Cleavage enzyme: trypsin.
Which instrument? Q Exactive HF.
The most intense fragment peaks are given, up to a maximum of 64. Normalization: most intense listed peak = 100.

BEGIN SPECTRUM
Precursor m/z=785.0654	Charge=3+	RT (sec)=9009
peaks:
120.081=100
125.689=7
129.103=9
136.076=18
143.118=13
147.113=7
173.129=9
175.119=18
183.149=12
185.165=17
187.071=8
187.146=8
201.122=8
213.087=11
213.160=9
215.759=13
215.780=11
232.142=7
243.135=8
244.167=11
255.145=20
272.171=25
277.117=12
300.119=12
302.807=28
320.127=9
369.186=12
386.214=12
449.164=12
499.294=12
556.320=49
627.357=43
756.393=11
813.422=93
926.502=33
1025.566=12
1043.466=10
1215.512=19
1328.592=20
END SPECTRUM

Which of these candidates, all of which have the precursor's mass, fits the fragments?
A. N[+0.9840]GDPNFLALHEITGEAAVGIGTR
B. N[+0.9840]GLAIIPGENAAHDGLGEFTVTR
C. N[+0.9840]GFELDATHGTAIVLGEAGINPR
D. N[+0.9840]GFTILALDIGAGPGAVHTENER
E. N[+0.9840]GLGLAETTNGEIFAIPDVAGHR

Option C: N[+0.9840]GFELDATHGTAIVLGEAGINPR. b and y ions matched to peaks: 1 for A, 1 for B, 14 for C, 2 for D and 1 for E.

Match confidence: 98%
Peaks accounted for: immonium F (120.081) | y_1 (175.119) | IV-28 internal (185.165) | DA internal (187.071) | IV internal (213.160) | EL internal (243.135) | y_2-17 (255.145) | y_2 (272.171) | FE internal (277.117) | b_3 (320.127) | y_3-17 (369.186) | y_3 (386.214) | b_4 (449.164) | y_4 (499.294) | y_5 (556.320) | y_6 (627.357) | y_7 (756.393) | y_8 (813.422) | y_9 (926.502) | y_10 (1025.566) | b_12 (1215.512) | b_13 (1328.592)